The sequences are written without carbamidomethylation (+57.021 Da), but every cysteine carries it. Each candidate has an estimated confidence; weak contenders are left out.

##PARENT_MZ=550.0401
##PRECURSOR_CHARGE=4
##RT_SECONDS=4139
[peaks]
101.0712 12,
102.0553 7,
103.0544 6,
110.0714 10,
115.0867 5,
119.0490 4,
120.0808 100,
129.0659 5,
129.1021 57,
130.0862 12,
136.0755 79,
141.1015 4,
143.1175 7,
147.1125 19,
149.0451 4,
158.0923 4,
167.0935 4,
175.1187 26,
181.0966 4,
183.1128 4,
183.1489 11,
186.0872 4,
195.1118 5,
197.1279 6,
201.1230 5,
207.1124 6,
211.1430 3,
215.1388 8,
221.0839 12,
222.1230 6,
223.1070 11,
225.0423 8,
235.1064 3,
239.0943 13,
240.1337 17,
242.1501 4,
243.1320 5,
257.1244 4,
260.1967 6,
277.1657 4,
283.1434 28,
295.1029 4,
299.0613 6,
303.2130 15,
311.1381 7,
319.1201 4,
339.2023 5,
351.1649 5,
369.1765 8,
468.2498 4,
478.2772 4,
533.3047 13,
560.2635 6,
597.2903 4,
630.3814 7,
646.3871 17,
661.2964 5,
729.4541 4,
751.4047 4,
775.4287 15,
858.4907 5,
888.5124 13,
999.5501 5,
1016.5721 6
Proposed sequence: FYAGQM[+15.9949]KEPIQLEITEKR
Estimated confidence: 0.90
Modified residues: oxidation on M6; Formula: C98H157N25O30S; Theoretical neutral mass: 2196.1249 Da; Error: +2.9 ppm; Protein: Caspase recruitment domain-containing protein 8 (CARD8, Q9Y2G2); Location: 405-422; Organism: Homo sapiens; Order not fixed by the main ion series: F1-Y2, A3-I10, T15-E16
Peak labels: 101.0712 imm Q; 102.0553 imm E; 120.0808 imm F; 129.0659 internal-AG; 136.0755 imm Y; 158.0923 y1-17; 175.1187 y1; 183.1489 internal-PI-28; 186.0872 internal-GQ; 197.1279 internal-IT-18; 207.1124 internal-YA-28; 211.1430 internal-PI; 215.1388 internal-IT; 235.1064 internal-YA; 242.1501 internal-IQ; 243.1320 internal-LE; 257.1244 internal-AGQ; 283.1434 a2; 303.2130 y2; 311.1381 b2; 339.2023 internal-PIQ; 533.3047 y4; 646.3871 y5; 775.4287 y6; 888.5124 y7; 999.5501 y8-17; 1016.5721 y8

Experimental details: Derived from Homo sapiens. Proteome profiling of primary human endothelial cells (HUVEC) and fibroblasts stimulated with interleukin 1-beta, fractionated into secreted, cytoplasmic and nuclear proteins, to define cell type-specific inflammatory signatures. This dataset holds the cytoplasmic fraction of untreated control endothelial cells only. Sample details: strain: HUVEC (primary human umbilical vein endothelial cells); material: endothelial cells; extract: cytoplasmic protein fraction; treatment: untreated control; method: Q Exactive, data-dependent acquisition, label-free. The digesting enzyme was trypsin. How were the ions fragmented? By HCD.